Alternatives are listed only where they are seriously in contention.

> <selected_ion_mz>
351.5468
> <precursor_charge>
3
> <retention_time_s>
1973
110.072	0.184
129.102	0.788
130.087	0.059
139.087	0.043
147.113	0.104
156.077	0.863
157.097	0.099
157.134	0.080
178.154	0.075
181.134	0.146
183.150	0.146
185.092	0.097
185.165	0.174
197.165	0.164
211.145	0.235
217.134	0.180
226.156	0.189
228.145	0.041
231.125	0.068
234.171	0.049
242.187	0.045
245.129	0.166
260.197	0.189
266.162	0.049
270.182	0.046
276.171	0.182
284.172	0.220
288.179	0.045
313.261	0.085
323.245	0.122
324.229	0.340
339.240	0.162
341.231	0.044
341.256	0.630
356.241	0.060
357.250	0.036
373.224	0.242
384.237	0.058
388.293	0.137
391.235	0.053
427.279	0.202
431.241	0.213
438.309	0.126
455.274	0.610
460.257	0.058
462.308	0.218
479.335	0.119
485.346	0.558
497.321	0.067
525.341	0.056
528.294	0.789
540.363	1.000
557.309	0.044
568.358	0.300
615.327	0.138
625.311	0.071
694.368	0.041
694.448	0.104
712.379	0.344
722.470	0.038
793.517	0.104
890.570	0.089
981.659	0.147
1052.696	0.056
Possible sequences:
1. KVIPSPFKH, 0.99
Intensity explained: 39%
Backbone bonds with an ion: 6 of 8
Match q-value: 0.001
Taxon: Homo sapiens
Observed mass: 1051.619 Da
Order taken from the database: K1-I3
Assignments: {"y1": 156.077, "y4": 528.294, "b3": 341.256, "y6": 712.379, "b3-NH3": 324.229, "int PFK": 373.224, "b2-NH3": 211.145, "y2": 284.172, "y3": 431.241, "immonium H": 110.072, "y5": 615.327, "b4": 438.309, "b3-H2O": 323.245, "a3": 313.261, "int SPFK": 460.257, "b5": 525.341, "y2-H2O": 266.162, "int PSPFK": 557.309, "y6-H2O": 694.368}

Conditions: The biological source of the sample is Homo sapiens. Sample conditions: strain: ECN90 beta-cell line; material: pancreatic beta cells; treatment: interferon-alpha; fraction: odd HPLC fractions pool. Peptides analyzed as is, no protease digest. The peptides were measured on Q Exactive HF.